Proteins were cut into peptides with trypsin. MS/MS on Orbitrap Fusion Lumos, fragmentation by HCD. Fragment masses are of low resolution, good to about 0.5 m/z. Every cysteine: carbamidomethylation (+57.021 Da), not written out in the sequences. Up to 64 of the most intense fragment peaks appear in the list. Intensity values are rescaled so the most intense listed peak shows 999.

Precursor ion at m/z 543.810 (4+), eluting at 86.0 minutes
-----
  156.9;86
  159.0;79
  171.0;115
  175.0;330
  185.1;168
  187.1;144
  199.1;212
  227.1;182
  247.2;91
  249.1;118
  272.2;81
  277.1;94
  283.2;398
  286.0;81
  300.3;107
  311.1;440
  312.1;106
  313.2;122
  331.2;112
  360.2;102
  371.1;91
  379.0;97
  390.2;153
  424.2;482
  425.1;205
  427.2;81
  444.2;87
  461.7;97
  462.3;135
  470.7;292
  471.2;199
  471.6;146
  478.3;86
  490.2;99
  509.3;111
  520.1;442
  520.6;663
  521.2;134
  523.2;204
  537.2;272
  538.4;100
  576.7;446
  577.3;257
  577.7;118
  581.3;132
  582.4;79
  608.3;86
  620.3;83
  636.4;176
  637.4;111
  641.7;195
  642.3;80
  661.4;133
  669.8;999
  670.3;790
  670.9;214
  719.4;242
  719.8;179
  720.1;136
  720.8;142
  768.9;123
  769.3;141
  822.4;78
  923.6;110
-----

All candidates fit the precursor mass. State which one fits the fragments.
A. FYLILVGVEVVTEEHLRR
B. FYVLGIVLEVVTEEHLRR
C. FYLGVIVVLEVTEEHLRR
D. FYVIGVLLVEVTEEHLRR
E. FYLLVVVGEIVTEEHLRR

Candidate E, FYLLVVVGEIVTEEHLRR. How many b and y ions match? 9 for A, 8 for B, 10 for C, 9 for D and 15 for E.

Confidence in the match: 99%
Peak labels: y1 175.0; y2 331.2; y3 444.2; y4 581.3; y7 2+ 470.7; y9 2+ 576.7; y11 2+ 669.8; y12 2+ 719.4; y13 2+ 769.3; b2 311.1; b3 424.2; b4 537.2; b5 636.4; y2-H2O 313.2; y6-NH3 822.4; a2 283.2; b4 iso1 538.4